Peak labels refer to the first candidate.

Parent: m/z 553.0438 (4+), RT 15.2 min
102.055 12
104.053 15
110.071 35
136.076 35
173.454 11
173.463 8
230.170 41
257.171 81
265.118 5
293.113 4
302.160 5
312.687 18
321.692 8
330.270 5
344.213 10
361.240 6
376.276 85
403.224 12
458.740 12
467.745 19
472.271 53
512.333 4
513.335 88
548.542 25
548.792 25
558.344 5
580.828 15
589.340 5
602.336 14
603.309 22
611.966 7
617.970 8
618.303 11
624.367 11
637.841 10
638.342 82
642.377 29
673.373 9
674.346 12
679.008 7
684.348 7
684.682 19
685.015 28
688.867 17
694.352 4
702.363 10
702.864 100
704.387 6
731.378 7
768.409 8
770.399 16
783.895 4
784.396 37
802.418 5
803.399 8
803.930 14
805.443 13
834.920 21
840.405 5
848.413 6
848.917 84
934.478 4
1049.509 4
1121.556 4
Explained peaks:
376.276 → y1+ +K[+229.1629]
513.335 → y2+ +H
257.171 → y2++
642.377 → y3+ +E
321.692 → y3++
805.443 → y4+ +Y
403.224 → y4++
934.478 → y5+ +E
467.745 → y5++
1049.509 → y6+ +D
768.409 → y8++ +EK[+229.1629]
803.930 → y9++ +A
344.213 → b1+ +[+229.1629]-N
472.271 → b2+ +Q
603.309 → b3+ +M
674.346 → b4+ +A
803.399 → b5+ +E
580.828 → b6++ +K[+229.1629]
638.342 → b7++ +D
702.864 → b8++ +E
784.396 → b9++ +Y
848.917 → b10++ +E
611.966 → b11+++ +H
624.367 → y3-H2O+
312.687 → y3-H2O++
458.740 → y5-H2O++
694.352 → b8-NH3++
840.405 → b10-NH3++
548.542 → parent-H2O++++
548.792 → parent-NH3++++
265.118 → internal-EY-CO
293.113 → internal-EY
558.344 → internal-AEK[+229.1629]
602.336 → internal-EK[+229.1629]D
673.373 → internal-AEK[+229.1629]D
731.378 → internal-EK[+229.1629]DE
102.055 → immonium E
104.053 → immonium M
110.071 → immonium H
136.076 → immonium Y
230.170 → whole tag
Top candidate: [+229.1629]-NQMAEK[+229.1629]DEYEHK[+229.1629]
Est. probability: 99%
Runners-up: n/a
Elemental formula: C87[13C]12H156N21[15N]3O30S; Precursor mass error: +0.3 ppm; Matched intensity: 83%; Bond coverage: 11 of 11; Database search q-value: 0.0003; Measured neutral mass: 2208.146 Da; Order not shown by the fragments: none

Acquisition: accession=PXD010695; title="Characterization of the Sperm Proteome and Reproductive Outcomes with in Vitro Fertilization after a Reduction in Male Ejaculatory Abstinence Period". Sample origin: Homo sapiens. The sample: material: sperm from semen; clinical group: normal. The sample was digested using trypsin. Precursors were fragmented using HCD; instrument: Orbitrap Fusion.